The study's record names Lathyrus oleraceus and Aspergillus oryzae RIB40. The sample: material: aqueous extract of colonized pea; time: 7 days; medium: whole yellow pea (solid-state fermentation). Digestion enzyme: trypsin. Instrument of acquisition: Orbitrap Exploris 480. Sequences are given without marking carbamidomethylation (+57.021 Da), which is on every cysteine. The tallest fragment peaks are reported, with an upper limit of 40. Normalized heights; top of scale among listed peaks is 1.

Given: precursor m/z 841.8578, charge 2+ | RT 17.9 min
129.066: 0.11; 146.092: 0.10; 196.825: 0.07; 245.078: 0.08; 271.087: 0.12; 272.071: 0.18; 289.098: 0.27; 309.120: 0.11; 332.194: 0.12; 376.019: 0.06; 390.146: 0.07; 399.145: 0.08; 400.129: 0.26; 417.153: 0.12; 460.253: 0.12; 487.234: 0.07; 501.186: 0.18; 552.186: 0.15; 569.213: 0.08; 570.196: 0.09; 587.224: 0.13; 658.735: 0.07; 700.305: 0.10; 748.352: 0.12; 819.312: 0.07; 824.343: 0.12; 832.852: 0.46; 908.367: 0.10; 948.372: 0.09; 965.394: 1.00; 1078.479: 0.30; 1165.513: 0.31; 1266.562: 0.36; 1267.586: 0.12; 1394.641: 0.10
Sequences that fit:
  QCQTSIGCCQQNAK 99%
PTMs: only the fixed ones; Molecular formula: C63H107N23O25S3; Theoretical neutral mass: 1681.6971 Da; Precursor error: +2.4 ppm; Intensity explained: 73%; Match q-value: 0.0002
Assigned peaks:
965.394 y8
832.852 p-18^2
1266.562 y11
1165.513 y10
1078.479 y9
289.098 b2
400.129 b3-17
272.071 b2-17
587.224 b5-18
460.253 y4
748.352 y6
332.194 y3
417.153 b3
271.087 b2-18
908.367 y7
700.305 b6-18
948.372 y8-17
399.145 b3-18
390.146 CQT internal